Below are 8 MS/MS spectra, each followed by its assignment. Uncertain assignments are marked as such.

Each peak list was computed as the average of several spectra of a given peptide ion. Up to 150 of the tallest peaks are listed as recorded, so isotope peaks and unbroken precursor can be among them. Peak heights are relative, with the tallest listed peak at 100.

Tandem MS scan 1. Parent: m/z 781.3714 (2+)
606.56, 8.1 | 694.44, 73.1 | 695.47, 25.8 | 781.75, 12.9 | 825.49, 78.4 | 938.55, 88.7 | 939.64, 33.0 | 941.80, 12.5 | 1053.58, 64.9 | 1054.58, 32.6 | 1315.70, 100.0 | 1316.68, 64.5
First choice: FVDFDLMYEQVR (0.90)
Mods: none
Order taken from the database: F1-V2, D3-F4, Y8-R12
Assignments: y5 (694.44), y6 (825.49), y7 (938.55), y8 (1053.58), y10 (1315.70), y5+i (695.47), y7+i (939.64), y8+i (1054.58), y10+i (1316.68)

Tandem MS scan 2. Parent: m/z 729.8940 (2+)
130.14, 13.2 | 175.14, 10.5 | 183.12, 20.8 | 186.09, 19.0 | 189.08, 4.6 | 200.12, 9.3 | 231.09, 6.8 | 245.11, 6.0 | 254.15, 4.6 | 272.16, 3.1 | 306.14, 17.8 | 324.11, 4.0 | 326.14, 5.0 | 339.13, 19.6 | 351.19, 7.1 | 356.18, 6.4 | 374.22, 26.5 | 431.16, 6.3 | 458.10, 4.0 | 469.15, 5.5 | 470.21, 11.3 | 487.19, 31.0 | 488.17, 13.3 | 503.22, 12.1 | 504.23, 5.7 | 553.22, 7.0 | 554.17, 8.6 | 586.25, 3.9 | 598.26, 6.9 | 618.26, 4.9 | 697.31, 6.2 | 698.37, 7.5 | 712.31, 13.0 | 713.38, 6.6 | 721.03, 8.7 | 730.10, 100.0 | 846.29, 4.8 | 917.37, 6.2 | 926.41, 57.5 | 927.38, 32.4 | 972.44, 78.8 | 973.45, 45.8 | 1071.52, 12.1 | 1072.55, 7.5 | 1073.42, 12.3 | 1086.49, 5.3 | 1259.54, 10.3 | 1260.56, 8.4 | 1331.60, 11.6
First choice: KAGMVPLQMELGGK (0.90)
Mods: none
From protein: NADP-dependent glyceraldehyde-3-phosphate dehydrogenase (GPN1, Q43272)
Order taken from the database: K1-A2, G3-M4, P6-L7, Q8-M9, L11-K14
Assignments: y4 (374.22), y5 (503.22), y9 (972.44), y10 (1071.52), y12 (1259.54), b2 (200.12), b5 (487.19), b7 (697.31), y2-H2O (186.09), y4-H2O (356.18), b2-NH3 (183.12), b5-H2O (469.15), b5-NH3 (470.21), precursor-H2O²⁺ (721.03), b5+i (488.17), y9+i (973.45), y10+i (1072.55), y12+i (1260.56)

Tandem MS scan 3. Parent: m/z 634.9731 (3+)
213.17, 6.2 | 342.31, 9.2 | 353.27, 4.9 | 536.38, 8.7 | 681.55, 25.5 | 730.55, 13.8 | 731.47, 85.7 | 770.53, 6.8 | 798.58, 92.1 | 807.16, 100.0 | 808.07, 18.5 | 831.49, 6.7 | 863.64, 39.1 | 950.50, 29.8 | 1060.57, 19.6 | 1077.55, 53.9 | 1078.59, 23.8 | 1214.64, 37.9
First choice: IIDSLM[Oxidation]HQSMGEGALER (0.60); IIDSLMHQSM[Oxidation]GEGALER (0.25)
Assignments, assuming the first: y7 (731.47), y10 (1077.55), y11 (1214.64), y12²⁺ (681.55), b3 (342.31), y10-NH3 (1060.57), a7 (798.58), y10+i (1078.59)

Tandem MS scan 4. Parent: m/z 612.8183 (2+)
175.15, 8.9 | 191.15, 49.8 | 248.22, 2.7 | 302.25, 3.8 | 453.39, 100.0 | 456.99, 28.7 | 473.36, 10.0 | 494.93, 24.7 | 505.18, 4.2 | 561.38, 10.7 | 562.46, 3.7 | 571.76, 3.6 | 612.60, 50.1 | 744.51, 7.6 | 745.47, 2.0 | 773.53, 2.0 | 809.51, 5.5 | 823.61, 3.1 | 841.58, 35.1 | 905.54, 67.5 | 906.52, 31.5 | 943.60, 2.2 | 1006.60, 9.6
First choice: FATPSTM[Oxidation]KPTK (0.90)
Mods: oxidation on M7
Order taken from the database: F1-A2, P4-M7, K8-P9, T10-K11
Assignments: y2 (248.22), y4 (473.36), y8 (905.54), y8²⁺ (453.39), y9 (1006.60), y9-H2O²⁺ (494.93), b3-H2O (302.25), a2 (191.15), y8+i (906.52)

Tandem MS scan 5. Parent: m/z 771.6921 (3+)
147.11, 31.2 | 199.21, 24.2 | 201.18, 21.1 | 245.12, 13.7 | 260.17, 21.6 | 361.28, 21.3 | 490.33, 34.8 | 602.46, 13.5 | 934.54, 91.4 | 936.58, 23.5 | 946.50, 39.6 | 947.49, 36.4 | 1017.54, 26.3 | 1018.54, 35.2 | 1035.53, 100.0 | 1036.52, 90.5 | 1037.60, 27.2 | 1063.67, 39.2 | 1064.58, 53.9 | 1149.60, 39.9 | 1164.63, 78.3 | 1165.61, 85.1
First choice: KGDFADEN[Deamidated]SAITESDIEETLK (0.90)
Mods: deamidation on N8
From protein: Phosphoenolpyruvate carboxylase 2 (PEP4, P51059)
Order taken from the database: K1-G2, D3-I11, S14-E17, T19-L20
Assignments: y1 (147.11), y3 (361.28), y4 (490.33), y8 (934.54), y9 (1063.67), y10 (1164.63), y19²⁺ (1064.58), b11 (1149.60), y5-NH3 (602.46), y2 or b5²⁺ (260.17), b19-H2O²⁺ or b10-H2O (1018.54)

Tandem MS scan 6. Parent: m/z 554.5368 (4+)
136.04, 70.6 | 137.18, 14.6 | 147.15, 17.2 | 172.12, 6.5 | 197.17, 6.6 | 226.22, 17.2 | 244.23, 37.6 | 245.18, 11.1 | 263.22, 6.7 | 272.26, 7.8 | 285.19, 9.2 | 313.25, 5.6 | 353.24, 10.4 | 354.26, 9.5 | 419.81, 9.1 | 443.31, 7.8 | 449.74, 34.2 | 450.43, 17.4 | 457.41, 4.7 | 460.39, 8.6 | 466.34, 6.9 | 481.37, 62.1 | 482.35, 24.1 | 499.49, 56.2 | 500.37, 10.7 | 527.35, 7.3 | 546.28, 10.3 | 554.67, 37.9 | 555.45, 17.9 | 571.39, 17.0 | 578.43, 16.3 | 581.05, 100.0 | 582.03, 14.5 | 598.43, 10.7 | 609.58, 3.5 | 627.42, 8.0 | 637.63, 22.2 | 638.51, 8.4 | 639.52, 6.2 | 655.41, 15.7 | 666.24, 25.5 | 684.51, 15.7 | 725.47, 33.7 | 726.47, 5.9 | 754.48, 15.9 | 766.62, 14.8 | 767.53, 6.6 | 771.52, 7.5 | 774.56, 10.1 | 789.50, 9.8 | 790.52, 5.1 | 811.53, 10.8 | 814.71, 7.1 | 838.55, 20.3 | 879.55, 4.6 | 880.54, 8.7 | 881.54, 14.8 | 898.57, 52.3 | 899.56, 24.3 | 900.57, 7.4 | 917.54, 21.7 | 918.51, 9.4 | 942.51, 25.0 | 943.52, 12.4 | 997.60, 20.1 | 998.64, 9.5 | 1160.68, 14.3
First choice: FASHQLSNGLYVSGRPEQPK (0.99)
Mods: none
Order taken from the database: F1-Q5, P16-Q18
Assignments: y1 (147.15), y2 (244.23), y5 (598.43), y6 (754.48), y7 (811.53), y8 (898.57), y8²⁺ (449.74), y9 (997.60), y9²⁺ (499.49), y10 (1160.68), y10²⁺ (581.05), y12²⁺ (666.24), y14²⁺ (766.62), b5 (571.39), b7 (771.52), b9 (942.51), y2-H2O (226.22), y8-H2O (880.54), y8-NH3 (881.54), y11²⁺ or y17³⁺ (637.63), imm Y (136.04), y8+i (899.56), b9+i (943.52), y9+i (998.64)

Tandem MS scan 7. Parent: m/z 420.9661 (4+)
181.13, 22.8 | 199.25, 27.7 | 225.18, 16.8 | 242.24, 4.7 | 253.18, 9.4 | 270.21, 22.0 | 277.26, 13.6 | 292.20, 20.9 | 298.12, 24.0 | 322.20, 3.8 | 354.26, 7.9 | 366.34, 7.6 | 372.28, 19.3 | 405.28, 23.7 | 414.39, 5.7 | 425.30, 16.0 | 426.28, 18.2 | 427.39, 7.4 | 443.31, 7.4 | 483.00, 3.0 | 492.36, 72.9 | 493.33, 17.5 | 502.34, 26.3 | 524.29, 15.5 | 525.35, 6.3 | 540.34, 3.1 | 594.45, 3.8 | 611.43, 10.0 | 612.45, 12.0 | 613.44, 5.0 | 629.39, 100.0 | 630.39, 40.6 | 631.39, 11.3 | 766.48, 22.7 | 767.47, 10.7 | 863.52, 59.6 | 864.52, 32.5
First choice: IYQWQVPHHSVMR (0.99)
Mods: none
Order taken from the database: I1-Y2, Q3-V6, S10-R13
Assignments: y4 (492.36), y5 (629.39), y6 (766.48), y7 (863.52), b2 (277.26), y5-H2O (611.43), y5-NH3 (612.45), y3 or b3 (405.28), y10³⁺ or b10³⁺ (426.28), y4+i (493.33), y5-NH3+i (613.44), y5+i (630.39), y6+i (767.47), y7+i (864.52)

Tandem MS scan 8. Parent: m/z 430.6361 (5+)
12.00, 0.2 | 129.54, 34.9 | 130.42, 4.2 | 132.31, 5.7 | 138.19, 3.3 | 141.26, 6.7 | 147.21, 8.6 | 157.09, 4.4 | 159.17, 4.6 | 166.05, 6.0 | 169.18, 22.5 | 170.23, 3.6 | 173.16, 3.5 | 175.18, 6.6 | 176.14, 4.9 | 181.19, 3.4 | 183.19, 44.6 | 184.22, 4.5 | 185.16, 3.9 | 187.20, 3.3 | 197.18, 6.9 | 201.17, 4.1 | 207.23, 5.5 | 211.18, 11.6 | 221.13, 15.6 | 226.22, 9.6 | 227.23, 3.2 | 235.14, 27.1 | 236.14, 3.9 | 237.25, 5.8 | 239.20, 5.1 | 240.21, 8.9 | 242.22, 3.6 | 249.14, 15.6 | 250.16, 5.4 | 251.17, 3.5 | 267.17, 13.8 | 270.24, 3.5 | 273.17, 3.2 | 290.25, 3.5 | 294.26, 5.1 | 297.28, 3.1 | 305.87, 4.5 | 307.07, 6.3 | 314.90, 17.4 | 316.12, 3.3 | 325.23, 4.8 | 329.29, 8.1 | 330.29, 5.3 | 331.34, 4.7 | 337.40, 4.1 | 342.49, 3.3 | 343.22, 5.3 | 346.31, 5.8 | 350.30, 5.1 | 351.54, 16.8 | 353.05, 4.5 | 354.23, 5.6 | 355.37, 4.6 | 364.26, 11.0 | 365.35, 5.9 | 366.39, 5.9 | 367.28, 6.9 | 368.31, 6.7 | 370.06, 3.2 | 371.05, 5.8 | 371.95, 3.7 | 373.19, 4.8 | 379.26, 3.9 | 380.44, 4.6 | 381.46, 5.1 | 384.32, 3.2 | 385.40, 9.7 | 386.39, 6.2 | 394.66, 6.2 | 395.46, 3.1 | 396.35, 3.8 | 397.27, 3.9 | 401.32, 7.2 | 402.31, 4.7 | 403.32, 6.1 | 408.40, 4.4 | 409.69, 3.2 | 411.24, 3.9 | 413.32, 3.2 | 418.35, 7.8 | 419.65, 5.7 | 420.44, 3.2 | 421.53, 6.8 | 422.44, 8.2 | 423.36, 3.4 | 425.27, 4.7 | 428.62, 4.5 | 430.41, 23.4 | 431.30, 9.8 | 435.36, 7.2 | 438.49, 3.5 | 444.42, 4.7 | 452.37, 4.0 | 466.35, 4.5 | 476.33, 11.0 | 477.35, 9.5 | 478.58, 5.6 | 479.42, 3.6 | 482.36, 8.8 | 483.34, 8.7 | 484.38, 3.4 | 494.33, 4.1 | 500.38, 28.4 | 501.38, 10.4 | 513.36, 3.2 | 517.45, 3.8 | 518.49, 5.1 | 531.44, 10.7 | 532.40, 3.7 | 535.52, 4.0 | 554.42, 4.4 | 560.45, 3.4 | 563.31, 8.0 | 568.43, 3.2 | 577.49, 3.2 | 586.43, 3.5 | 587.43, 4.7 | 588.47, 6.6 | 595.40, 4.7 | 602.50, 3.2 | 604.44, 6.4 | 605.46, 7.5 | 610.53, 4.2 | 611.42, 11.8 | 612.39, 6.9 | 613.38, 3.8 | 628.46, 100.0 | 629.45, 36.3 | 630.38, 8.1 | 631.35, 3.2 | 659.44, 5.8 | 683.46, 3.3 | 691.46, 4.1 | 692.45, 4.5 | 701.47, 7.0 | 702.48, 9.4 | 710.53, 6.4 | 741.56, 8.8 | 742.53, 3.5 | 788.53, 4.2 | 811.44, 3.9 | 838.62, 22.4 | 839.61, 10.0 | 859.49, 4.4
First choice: GTEHPHEAQKPVPLPIRDK (0.99)
Mods: none
Order taken from the database: G1-T2, E3-H4, P5-H6, E7-A8, Q9-V12, R17-D18
Assignments: y1 (147.21), y3 (418.35), y4 (531.44), y5 (628.46), y5²⁺ (314.90), y6 (741.56), y7 (838.62), b2 (159.17), b4 (425.27), b6 (659.44), b8 (859.49), y5-NH3 (611.42), y4+i (532.40), y5+i (629.45), y6+i (742.53), y7+i (839.61)

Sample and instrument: This sample is of Zea mays origin. Precursor fragmentation: HCD. The fragment scans are low resolution (about ±0.5 m/z).